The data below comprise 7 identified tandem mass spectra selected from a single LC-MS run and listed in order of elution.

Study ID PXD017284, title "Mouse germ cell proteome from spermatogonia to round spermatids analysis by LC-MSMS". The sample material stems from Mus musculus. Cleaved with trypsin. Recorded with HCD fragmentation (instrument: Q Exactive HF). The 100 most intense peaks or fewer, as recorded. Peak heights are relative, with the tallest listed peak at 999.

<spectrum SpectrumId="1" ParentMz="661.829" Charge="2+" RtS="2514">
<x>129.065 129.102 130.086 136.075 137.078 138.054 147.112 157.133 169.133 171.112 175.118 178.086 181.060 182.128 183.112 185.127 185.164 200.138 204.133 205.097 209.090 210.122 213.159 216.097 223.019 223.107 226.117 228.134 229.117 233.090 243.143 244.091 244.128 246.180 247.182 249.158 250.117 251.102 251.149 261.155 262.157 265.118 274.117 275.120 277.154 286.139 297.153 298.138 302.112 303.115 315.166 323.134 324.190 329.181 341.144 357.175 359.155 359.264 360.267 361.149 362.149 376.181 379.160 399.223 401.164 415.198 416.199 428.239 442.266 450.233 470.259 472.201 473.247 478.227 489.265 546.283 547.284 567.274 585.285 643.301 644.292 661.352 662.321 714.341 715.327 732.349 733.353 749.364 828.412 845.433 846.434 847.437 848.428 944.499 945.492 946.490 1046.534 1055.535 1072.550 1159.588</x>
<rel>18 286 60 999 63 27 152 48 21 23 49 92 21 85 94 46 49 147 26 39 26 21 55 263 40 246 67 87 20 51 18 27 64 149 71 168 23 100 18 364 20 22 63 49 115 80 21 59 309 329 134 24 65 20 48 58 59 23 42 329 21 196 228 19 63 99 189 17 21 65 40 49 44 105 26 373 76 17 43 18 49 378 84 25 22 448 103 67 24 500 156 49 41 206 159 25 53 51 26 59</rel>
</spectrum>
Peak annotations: y1 +K 147.11; y2 +N 261.16; y3 +D 376.18; y4 +L 489.27; y5 +G 546.28; y7 +AN[Deamidated] 732.35; y8 +L 845.43; y9 +V 944.50; y10 +Q 1072.55; y11 +S 1159.59; b2 +YS 251.10; b3 +Q 379.16; b4 +V 478.23; y1-H2O 129.10; y1-NH3 130.09; y2-H2O 243.14; y2-NH3 244.13; y3-NH3 359.16; y6-H2O 643.30; y6-NH3 644.29; y7-H2O 714.34; y7-NH3 715.33; y8-NH3 828.41; y10-NH3 1055.54; b2-H2O 233.09; b3-H2O 361.15; a2 223.11; a4 450.23; internal-LA-CO 157.13; internal-GL 171.11; internal-LA 185.13; internal-VL-CO 185.16; internal-QV-CO 200.14; internal-VL 213.16; internal-SQ 216.10; internal-QV 228.13; internal-LD 229.12; internal-AN[Deamidated]G 244.09; internal-N[Deamidated]GL 286.14; internal-SQV-H2O 297.15; internal-SQV 315.17; internal-LAN[Deamidated]G 357.18; internal-VLAN[Deamidated] 399.22; internal-N[Deamidated]GLD 401.16; Y immonium 136.08; Y immonium iso1 137.08; y2 iso1 262.16; b3-H2O iso1 362.15; y5 iso1 547.28; y7 iso1 733.35; y8 iso1 846.43; y8 iso2 847.44
Ranked matches:
* YSQVLAN[Deamidated]GLDNK [98%]
Modifications: deamidation on N7 | Share of listed intensity explained: 66% | Precursor neutral mass: 1321.643 Da | Residues the ladder does not order: A6-N7

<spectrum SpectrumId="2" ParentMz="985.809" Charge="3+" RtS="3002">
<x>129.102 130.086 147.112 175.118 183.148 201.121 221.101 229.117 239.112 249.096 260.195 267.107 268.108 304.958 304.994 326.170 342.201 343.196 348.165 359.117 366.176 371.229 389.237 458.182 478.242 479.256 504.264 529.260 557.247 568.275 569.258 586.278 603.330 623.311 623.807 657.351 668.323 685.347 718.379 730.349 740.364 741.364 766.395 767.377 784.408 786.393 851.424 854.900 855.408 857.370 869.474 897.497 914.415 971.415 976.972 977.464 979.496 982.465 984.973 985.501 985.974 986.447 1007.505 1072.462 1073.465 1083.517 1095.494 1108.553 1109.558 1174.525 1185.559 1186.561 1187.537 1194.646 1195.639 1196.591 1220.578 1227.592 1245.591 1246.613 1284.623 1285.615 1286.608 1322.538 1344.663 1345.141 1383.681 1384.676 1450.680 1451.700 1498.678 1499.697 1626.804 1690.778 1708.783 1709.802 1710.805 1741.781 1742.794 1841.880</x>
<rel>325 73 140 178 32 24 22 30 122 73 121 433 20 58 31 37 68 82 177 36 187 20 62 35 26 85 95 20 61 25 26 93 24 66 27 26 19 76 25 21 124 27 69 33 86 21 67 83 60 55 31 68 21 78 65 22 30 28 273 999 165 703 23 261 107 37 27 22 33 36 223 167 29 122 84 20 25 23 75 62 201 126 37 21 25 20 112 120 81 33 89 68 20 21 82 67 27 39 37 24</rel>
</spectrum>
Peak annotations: y1 +K 147.11; y2 +I 260.20; y3 +E 389.24; y4 +D 504.26; y5 +V 603.33; y6 +Y 766.40; y8 +TD 982.47; y9 +T 1083.52; y10 +H 1220.58; y12 +DY 1498.68; y14 +PI 1708.78; y14(2+) 854.90; b2 +HE 267.11; b3 +V 366.18; b4 +L 479.26; b7 +KEN[Deamidated] 851.42; b9 +GV 1007.51; b10 +T 1108.55; b11(2+) +H 623.31; y1-H2O 129.10; y1-NH3 130.09; y3-H2O 371.23; y14-H2O 1690.78; y15-H2O(2+) 914.42; b2-H2O 249.10; b3-H2O 348.17; b6-H2O 718.38; b11-H2O 1227.59; a2 239.11; internal-PID 326.17; internal-EVL 342.20; b2 iso1 268.11; b11(2+) iso1 623.81; y14(2+) iso1 855.41; b10 iso1 1109.56
Ranked matches:
* HEVLKEN[Deamidated]GVTHPIDYHTTDYVDEIK picked at isotope +2 [90%]
Modifications: deamidation on N7 | Share of listed intensity explained: 32% | Precursor neutral mass: 2954.405 Da (M+2 peak) | Residues the ladder does not order: H1-E2, K5-N7, G8-V9, P12-I13, D14-Y15, T18-D19

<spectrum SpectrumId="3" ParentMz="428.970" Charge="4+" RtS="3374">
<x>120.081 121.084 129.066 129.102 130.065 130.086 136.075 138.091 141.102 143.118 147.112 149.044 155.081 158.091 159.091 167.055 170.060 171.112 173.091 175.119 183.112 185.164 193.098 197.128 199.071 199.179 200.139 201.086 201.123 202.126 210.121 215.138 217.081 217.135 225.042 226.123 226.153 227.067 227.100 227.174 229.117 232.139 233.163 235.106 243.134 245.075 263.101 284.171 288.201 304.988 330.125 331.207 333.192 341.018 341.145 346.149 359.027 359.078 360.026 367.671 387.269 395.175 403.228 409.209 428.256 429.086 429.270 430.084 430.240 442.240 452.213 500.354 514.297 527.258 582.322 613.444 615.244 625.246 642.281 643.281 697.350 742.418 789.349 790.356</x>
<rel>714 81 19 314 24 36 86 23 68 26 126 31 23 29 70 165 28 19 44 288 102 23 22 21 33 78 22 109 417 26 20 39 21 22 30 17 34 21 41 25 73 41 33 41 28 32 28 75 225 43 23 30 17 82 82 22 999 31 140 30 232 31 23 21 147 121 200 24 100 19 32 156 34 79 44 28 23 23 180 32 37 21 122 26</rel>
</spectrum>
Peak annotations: y1 +K 147.11; y2 +H 284.17; y4 +EN 527.26; y5 +D 642.28; y6 +F 789.35; y6(2+) 395.18; b2 +DL 229.12; b6 697.35; y1-H2O 129.10; y1-NH3 130.09; a2 201.12; internal-PEN 341.15; F immonium 120.08; F immonium iso1 121.08; a2 iso1 202.13; y5 iso1 643.28; y6 iso1 790.36
Ranked matches:
* DLKPENLLFDENHK picked at isotope +1 [99%]
Modifications: none | Share of listed intensity explained: 34% | Precursor neutral mass: 1711.851 Da (M+1 peak) | Residues the ladder does not order: D1-L2, K3-N6, E11-N12

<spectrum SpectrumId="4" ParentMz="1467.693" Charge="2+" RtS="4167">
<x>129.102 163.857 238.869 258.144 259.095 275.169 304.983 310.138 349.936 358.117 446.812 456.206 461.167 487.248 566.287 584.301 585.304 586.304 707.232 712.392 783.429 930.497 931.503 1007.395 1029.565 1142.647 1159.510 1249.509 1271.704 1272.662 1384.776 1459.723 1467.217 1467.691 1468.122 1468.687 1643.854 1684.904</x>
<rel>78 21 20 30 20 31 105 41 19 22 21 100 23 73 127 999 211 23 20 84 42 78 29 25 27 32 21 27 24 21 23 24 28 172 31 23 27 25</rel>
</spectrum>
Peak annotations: y2 +QK 275.17; y4 +PD 487.25; y5 +P 584.30; y6 +K 712.39; y7 +A 783.43; y8 +F 930.50; y9 +V 1029.57; y10 +I 1142.65; y11 +E 1271.70; y12 +I 1384.78; b4 461.17; b6 +MN[Deamidated] 707.23; b11 1249.51; y1-H2O 129.10; y2-NH3 258.14; y5-H2O 566.29; internal-PPD 310.14; y5 iso1 585.30; y5 iso2 586.30; y8 iso1 931.50
Ranked matches:
* AMEEMN[Deamidated]GKDLEGENIEIVFAKPPDQK picked at isotope +1 [90%]
Modifications: deamidation on N6 | Share of listed intensity explained: 74% | Precursor neutral mass: 2933.371 Da (M+1 peak) | Residues the ladder does not order: A1-E4, M5-N6, G7-E11, G12-N14, P23-D24, Q25-K26

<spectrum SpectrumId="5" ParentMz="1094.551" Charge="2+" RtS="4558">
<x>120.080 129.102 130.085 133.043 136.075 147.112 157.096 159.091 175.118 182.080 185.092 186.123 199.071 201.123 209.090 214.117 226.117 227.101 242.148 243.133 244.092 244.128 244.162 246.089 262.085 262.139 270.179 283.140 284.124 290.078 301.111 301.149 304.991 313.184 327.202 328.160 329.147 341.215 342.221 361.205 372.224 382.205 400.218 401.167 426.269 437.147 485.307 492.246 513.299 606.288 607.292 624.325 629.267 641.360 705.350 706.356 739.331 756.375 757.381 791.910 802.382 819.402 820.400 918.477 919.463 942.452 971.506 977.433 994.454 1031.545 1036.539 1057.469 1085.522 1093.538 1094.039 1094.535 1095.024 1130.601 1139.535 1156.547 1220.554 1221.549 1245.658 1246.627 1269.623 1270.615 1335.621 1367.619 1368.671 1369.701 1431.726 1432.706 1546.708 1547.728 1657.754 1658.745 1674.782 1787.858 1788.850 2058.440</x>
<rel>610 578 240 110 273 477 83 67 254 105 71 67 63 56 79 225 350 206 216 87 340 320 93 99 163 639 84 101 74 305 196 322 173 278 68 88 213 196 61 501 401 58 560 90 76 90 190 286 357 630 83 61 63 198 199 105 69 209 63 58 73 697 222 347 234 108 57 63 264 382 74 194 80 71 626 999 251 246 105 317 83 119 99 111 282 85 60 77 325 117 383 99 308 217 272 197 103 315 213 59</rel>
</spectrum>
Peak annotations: y1 +K 147.11; y2 +D 262.14; y3 +V 361.21; y4 +M 492.25; y5 +N 606.29; y6 +V 705.35; y7 +N 819.40; y8 +V 918.48; y9 +L 1031.55; y10 +V 1130.60; y11 +D 1245.66; y13 +GE 1431.73; y14 +D 1546.71; y15 +Q 1674.78; y16 +L 1787.86; y19(2+) +KGV 1036.54; b2 +DK 244.13; b3 +G 301.15; b4 +V 400.22; b5 +L 513.30; b6 +Q 641.36; b7 +D 756.38; b9 +GE 942.45; b10 +D 1057.47; b11 +V 1156.55; b12 +L 1269.62; b13 +V 1368.67; y1-H2O 129.10; y1-NH3 130.09; y7-NH3 802.38; y15-NH3 1657.75; b2-H2O 226.12; b2-NH3 227.10; b3-H2O 283.14; b3-NH3 284.12; b4-H2O 382.21; b6-NH3 624.33; b11-NH3 1139.54; a4 372.22; a5 485.31; precursor-NH3(2+) 1085.52; precursor(2+) 1094.04; internal-GV 157.10; internal-KG 186.12; internal-VN 214.12; internal-LQ 242.15; internal-QD 244.09; internal-NM 246.09; internal-GVL 270.18; internal-QDG 301.11; internal-VNV 313.18; internal-LVN 327.20; internal-NVN 328.16; internal-VLQ 341.22; internal-GEDV 401.17; internal-VLVN 426.27; internal-VLQ iso1 342.22; y5 iso1 607.29; y6 iso1 706.36; b7 iso1 757.38; y7 iso1 820.40; precursor(2+) iso1 1094.54; y15-NH3 iso1 1658.75; y16 iso1 1788.85
Ranked matches:
* DKGVLQDGEDVLVNVNMVDK picked at isotope +1 [99%]
Modifications: none | Share of listed intensity explained: 77% | Precursor neutral mass: 2187.087 Da (M+1 peak) | Residues the ladder does not order: G8-E9

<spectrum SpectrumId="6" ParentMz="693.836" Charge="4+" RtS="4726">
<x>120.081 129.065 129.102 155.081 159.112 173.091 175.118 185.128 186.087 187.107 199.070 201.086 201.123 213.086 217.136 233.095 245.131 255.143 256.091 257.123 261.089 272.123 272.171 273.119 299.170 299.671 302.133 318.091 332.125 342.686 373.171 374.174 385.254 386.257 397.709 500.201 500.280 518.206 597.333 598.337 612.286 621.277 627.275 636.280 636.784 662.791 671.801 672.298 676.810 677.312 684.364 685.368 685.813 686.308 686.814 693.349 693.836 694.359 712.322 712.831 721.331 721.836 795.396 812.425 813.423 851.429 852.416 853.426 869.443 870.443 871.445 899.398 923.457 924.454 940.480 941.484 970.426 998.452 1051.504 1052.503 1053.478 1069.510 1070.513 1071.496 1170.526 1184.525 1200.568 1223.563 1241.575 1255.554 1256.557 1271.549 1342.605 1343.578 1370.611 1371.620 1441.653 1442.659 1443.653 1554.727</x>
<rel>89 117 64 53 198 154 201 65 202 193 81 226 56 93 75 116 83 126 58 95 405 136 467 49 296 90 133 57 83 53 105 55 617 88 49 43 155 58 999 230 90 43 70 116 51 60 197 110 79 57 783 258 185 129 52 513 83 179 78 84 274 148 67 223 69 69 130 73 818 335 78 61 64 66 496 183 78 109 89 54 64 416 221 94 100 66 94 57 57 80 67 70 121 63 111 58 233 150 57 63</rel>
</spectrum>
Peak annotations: y1 +R 175.12; y2 +P 272.17; y3 +L 385.25; y4 +D 500.28; y5 +P 597.33; y5(2+) 299.17; y6 +S 684.36; y6(2+) 342.69; y7 +Q 812.43; y8 +G 869.44; y9 +A 940.48; b2 +VS 187.11; b3 +D 302.13; b5 +DT 518.21; b9 998.45; b12 +ATA 1241.58; b13 +E 1370.61; b13(2+) 685.81; b14 +A 1441.65; b14(2+) 721.33; b15 +L 1554.73; y2-NH3 255.14; y7-NH3 795.40; y7-H2O(2+) 397.71; y8-H2O 851.43; y8-NH3 852.42; y9-NH3 923.46; y10-H2O 1051.50; b5-H2O 500.20; b12-H2O 1223.56; b12-H2O(2+) 612.29; b13-H2O(2+) 676.81; b14-H2O(2+) 712.32; b23-H2O(2+) 1184.53; a2 159.11; internal-AG 129.07; internal-AT-H2O 155.08; internal-AT 173.09; internal-LA 185.13; internal-GQ 186.09; internal-AE 201.09; internal-TV 201.12; internal-PD 213.09; internal-AGQ 257.12; internal-AEA 272.12; internal-GQS 273.12; internal-SDD 318.09; internal-ATAE 373.17; y5(2+) iso1 299.67; internal-ATAE iso1 374.17; y3 iso1 386.26; y5 iso1 598.34; b13-H2O(2+) iso1 677.31; y6 iso1 685.37; b14-H2O(2+) iso1 712.83; b14(2+) iso1 721.84; y7 iso1 813.42; y8-NH3 iso1 853.43; y8 iso1 870.44; y8 iso2 871.45; y9-NH3 iso1 924.45; y9 iso1 941.48; y10-H2O iso1 1052.50; b13 iso1 1371.62; b14 iso1 1442.66; b14 iso2 1443.65
Ranked matches:
* VSDDTVMHLATAEALM[Oxidation]EAGQSPDLPR picked at isotope +2 [90%]
Modifications: oxidation on M16 | Share of listed intensity explained: 73% | Precursor neutral mass: 2771.315 Da (M+2 peak) | Residues the ladder does not order: V1-S2, D4-T5, V6-L9, A10-A12, M16-E17

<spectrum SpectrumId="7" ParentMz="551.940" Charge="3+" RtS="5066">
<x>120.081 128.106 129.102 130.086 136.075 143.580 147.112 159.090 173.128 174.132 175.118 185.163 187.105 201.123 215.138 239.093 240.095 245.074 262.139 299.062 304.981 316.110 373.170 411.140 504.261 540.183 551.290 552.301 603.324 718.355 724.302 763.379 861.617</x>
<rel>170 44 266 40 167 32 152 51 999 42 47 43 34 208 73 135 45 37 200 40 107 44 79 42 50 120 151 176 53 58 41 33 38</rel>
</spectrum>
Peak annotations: y1 +K 147.11; y2 +D 262.14; y4 +LE 504.26; y5 +V 603.32; y6 +D 718.36; b2 +SL 201.12; b4 +AD[Cation:Al] 411.14; b5 +E 540.18; b7 +LA 724.30; y1-H2O 129.10; y1-NH3 130.09; y3-H2O 373.17; a2 173.13; internal-ED 245.07; a2 iso1 174.13
Ranked matches:
* SLADELALVDVLEDK with an aluminium ion in place of three protons (+23.958 Da); the site is not settled [90%]
Precursor neutral mass: 1652.798 Da